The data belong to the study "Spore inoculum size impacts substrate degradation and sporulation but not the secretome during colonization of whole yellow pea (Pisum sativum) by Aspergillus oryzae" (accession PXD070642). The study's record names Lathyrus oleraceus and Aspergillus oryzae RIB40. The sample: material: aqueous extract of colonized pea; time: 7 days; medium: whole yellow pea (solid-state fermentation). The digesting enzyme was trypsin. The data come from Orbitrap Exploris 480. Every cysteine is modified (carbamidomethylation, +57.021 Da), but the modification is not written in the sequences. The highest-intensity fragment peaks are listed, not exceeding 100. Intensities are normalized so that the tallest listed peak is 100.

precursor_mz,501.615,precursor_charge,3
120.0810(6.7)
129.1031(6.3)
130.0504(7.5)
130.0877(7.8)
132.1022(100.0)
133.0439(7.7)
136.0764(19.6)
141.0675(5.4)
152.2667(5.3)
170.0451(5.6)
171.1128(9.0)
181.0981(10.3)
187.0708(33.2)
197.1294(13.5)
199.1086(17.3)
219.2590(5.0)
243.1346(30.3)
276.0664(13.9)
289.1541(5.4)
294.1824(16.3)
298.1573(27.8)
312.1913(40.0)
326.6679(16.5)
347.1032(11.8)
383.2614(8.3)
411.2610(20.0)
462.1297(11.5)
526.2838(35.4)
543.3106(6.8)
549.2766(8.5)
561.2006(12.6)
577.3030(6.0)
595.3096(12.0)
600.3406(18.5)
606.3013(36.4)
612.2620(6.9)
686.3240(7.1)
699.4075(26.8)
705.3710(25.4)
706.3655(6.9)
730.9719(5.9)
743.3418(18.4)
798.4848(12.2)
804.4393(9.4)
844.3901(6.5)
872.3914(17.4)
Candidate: KSDVAVVVVGTWSR
Assignment confidence: 90%
Other possibilities: none close
Calculated monoisotopic mass: 1501.8253 Da
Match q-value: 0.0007
From protein: beta-glucosidase (AO090701000274, Q2U8V9)
Protein's organism: Aspergillus oryzae
Stretches of unproven order: K1-V6, T11-R14
Peak annotations: 606.3013 = y(5), 699.4075 = b(7), 705.3710 = y(6), 600.3406 = b(6), 199.1086 = b(2)-NH3, 804.4393 = y(7), 549.2766 = y(4)